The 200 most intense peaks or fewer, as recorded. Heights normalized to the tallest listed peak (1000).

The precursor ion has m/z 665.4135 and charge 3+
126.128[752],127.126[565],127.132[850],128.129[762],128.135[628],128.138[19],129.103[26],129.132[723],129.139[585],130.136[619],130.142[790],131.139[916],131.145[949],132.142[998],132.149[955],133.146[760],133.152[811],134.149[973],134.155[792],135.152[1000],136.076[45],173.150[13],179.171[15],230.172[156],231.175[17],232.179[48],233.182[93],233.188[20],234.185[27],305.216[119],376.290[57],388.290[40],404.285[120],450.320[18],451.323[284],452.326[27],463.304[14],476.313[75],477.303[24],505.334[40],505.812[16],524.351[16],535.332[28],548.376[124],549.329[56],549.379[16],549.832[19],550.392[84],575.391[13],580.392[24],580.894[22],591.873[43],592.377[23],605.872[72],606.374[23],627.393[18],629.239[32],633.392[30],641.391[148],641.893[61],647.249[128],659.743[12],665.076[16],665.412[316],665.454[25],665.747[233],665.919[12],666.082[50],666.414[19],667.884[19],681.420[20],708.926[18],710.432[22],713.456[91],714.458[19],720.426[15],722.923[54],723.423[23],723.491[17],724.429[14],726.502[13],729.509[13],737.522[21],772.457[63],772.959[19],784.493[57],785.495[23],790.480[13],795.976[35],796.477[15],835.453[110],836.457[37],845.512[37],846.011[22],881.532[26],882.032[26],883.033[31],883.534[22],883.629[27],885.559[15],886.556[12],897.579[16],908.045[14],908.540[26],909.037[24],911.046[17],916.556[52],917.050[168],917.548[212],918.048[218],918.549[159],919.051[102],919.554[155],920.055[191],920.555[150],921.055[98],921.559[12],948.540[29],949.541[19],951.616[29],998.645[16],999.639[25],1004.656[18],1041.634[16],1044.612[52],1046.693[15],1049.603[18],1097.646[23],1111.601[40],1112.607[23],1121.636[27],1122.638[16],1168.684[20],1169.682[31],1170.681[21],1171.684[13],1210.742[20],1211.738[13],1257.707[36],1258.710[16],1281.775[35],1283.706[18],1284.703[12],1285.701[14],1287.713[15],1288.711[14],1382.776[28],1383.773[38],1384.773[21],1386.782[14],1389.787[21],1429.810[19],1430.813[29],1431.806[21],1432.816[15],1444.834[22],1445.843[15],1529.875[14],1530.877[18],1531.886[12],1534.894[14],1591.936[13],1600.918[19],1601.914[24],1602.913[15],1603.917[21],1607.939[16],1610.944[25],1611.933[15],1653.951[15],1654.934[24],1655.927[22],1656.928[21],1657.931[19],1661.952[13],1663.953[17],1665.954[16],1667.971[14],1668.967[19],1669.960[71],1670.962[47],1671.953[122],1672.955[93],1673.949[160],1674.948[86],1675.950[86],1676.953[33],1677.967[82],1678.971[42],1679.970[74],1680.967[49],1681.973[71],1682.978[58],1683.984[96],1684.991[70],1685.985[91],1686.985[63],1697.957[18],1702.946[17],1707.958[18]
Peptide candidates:
1) [+304.2071]-K[+304.2071]SEGSLAYVK[+304.2071] (prob. 99%)
Formula: C72[13C]21H155N15[15N]6O25 | Precursor error: +7.9 ppm | Share of listed intensity explained: 73% | Bond coverage: 8 of 9 | Neutral mass: 1993.219 Da
Explained peaks:
reporter ion: 126.128
reporter ion: 127.126
reporter ion: 127.132
reporter ion: 128.129
reporter ion: 128.135
reporter ion: 128.138
reporter ion: 129.132
reporter ion: 129.139
reporter ion: 130.136
reporter ion: 130.142
reporter ion: 131.139
reporter ion: 131.145
reporter ion: 132.142
reporter ion: 132.149
reporter ion: 133.146
reporter ion: 133.152
reporter ion: 134.149
reporter ion: 134.155
reporter ion: 135.152
imm. Y: 136.076
cleaved tag: 305.216
y1: 451.323
y1 isotope: 452.326
b3^2+: 477.303
b4^2+: 505.812
b5^2+: 549.329
b5^2+ isotope: 549.832
y2: 550.392
b6^2+: 605.872
b6^2+ isotope: 606.374
b7^2+: 641.391
b7^2+ isotope: 641.893
precursor-NH3^3+: 659.743
precursor^3+: 665.412
precursor^3+ isotope: 665.747
precursor^3+ 2nd isotope: 666.082
precursor^3+ 3rd isotope: 666.414
y3: 713.456
y3 isotope: 714.458
b8^2+: 722.923
b8^2+ isotope: 723.423
b1: 737.522
b9^2+: 772.457
b9^2+ isotope: 772.959
y4: 784.493
y4 isotope: 785.495
y5: 897.579
y7: 1041.634
b5: 1097.646
b6: 1210.742
b6 isotope: 1211.738
y9: 1257.707
y9 isotope: 1258.710
b7: 1281.775
b8: 1444.834
b8 isotope: 1445.843

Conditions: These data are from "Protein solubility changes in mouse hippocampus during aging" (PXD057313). organism=Mus musculus. The sample: run type: fraction series; material: hippocampus; fraction: 12. Peptides were generated by digestion with trypsin. Acquisition: HCD on Orbitrap Exploris 480.